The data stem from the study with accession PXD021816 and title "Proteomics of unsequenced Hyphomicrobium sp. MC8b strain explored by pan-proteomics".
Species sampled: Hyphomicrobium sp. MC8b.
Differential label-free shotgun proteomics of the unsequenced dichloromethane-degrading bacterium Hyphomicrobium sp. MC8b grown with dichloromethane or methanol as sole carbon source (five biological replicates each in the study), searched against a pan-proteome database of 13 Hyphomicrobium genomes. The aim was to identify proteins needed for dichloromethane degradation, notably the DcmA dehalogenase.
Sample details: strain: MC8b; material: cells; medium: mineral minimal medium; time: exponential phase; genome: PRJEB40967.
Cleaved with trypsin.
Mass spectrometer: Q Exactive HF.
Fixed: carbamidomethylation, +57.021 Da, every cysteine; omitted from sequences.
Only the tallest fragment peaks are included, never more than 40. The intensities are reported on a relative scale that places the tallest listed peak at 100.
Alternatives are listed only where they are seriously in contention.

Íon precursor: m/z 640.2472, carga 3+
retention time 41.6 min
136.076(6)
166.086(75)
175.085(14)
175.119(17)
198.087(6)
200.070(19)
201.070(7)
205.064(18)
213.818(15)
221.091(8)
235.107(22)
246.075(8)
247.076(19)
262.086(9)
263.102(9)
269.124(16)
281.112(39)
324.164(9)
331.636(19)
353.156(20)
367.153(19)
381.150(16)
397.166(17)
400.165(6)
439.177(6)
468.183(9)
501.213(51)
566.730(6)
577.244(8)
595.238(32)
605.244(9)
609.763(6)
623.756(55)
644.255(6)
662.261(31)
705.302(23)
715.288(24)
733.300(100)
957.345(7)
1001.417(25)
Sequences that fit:
- DAGHSHGAPGGGMGGM(+15.99)GGMDF, 0.70
- DAGHSHGAPGGGMGGMGGM(+15.99)DF, 0.25
Localization is not certain.
Fragment assignments for the leading candidate: y1+ (166.086), y2+ (281.112), b4+ (381.150), b5+ (468.183), b6+ (605.244), b7+ (662.261), b7++ (331.636), b8+ (733.300), b8++ (367.153), b12+ (1001.417), b12++ (501.213), b13++ (566.730), b14++ (595.238), b15++ (623.756), y2-H2O+ (263.102), b7-H2O+ (644.255), b8-H2O+ (715.288), a4+ (353.156), a6+ (577.244), a8+ (705.302), internal GM(+15.99) (205.064), internal MD (247.076), internal GGM(+15.99) (262.086), internal PGGG (269.124), internal PGGGM (400.165)